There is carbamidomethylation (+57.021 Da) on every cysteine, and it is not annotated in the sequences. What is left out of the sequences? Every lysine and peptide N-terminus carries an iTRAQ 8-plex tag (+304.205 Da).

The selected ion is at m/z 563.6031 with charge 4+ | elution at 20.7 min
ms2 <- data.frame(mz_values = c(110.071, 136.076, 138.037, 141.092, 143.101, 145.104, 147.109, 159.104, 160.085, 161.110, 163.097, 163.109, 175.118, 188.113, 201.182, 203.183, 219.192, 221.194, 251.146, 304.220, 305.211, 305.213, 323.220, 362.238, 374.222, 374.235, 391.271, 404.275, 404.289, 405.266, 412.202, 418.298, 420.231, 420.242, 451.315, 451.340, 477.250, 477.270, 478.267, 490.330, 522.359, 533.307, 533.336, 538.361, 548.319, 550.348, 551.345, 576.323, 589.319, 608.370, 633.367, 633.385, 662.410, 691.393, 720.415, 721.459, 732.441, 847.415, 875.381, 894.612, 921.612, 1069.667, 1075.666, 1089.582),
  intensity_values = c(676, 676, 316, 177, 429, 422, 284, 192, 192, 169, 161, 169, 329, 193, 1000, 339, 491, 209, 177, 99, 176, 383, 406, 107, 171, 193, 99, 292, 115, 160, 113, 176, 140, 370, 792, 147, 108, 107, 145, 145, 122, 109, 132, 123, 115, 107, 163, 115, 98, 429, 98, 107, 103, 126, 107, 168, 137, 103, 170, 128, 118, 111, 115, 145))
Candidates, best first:
#1 VFGIIGKPVGHSK [95%]
Formula: C84[13C]21H175N26[15N]3O24; Monoisotopic mass: 2250.3980 Da; Intensity explained: 23%; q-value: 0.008; Observed mass: 2250.383 Da; Stretches of unproven order: I5-V9, G10-H11
Fragment assignments: imm(H) 110.071, cleaved tag 305.213, b(1) 404.275, y(1) 451.315, b(2)-H2O 533.336, y(2) 538.361, b(2) 551.345, b(3) 608.370, b(4) 721.459, y(4) 732.441

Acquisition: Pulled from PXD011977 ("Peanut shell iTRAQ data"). The specimen is from Arachis hypogaea. Proteolysis: trypsin. Analysis was carried out on TripleTOF 5600.